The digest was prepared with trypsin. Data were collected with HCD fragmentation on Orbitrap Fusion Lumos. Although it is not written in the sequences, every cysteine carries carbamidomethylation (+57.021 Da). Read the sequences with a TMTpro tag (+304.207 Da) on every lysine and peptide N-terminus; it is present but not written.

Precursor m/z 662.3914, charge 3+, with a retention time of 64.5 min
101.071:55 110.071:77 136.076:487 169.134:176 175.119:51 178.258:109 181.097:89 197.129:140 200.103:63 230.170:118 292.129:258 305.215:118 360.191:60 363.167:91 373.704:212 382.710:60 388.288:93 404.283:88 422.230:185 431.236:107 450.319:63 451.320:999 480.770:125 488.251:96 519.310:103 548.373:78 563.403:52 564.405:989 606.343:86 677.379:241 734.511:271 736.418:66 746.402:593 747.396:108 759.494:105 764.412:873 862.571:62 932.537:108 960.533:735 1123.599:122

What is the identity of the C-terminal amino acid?
Lysine (K).

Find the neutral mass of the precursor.
The value is 1984.152 Da, the product of (m/z − 1.00728) and 3.

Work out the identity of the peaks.
451.320 y1; 564.405 y2; 734.511 y4; 862.571 y5; 404.283 b1; 519.310 b2; 606.343 b3; 677.379 b4; 764.412 b5; 960.533 b7; 1123.599 b8; 746.402 b5-H2O; 736.418 a5; 932.537 a7; 169.134 int. PV-CO; 197.129 int. PV; 200.103 int. QA; 292.129 int. YQ; 360.191 int. PVY; 363.167 int. YQA; 488.251 int. PVYQ; 101.071 immonium Q; 136.076 immonium Y; 305.215 intact tag

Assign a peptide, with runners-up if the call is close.
VDSASPVYQAVIK
Probability correct: 0.99

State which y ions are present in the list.
y1, y2, y4 and y5.

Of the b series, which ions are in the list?
b1, b2, b3, b4, b5, b7 and b8.